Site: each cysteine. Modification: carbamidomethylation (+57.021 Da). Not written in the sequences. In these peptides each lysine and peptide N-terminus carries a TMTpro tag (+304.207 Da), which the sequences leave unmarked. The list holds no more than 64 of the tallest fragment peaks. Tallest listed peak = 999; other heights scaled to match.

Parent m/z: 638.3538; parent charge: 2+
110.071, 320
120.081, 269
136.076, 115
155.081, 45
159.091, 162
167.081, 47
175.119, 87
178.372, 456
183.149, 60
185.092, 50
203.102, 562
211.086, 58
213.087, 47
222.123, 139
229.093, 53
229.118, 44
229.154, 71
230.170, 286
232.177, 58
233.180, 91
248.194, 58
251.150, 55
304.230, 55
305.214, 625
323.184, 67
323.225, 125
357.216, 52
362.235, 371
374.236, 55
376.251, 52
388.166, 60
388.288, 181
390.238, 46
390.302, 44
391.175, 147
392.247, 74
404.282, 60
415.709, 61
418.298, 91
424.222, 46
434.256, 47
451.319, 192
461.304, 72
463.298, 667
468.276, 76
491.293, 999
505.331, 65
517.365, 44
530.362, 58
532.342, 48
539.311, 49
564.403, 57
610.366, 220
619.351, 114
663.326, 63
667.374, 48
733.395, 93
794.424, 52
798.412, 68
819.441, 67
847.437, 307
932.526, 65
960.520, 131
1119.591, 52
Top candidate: WQNNLLPS, 0.98
Modified residues: only the fixed ones; Formula: C52[13C]7H91N13[15N]2O16; Calculated mass: 1274.6944 Da; Error: -1.0 ppm; Cleavages seen: 6 of 7; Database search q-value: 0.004; Protein match: Small ribosomal subunit protein uS8 (Rps15a, P62245); Protein's organism: Mus musculus; Cleavage: one end was not made by the enzyme
Fragment matches:
159.091 imm(W)
185.092 y2-H2O
203.102 y2
305.214 cleaved tag
463.298 a1
491.293 b1
619.351 b2
733.395 b3
819.441 a4
847.437 b4
932.526 a5
960.520 b5

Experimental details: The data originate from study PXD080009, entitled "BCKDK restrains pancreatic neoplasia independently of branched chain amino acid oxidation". organism=Mus musculus. Experimental condition: material: pancreas tissue; extract: phosphopeptide enrichment (Fe-NTA). Proteins were cut into peptides with trypsin. Instrument: Orbitrap Fusion Lumos, HCD.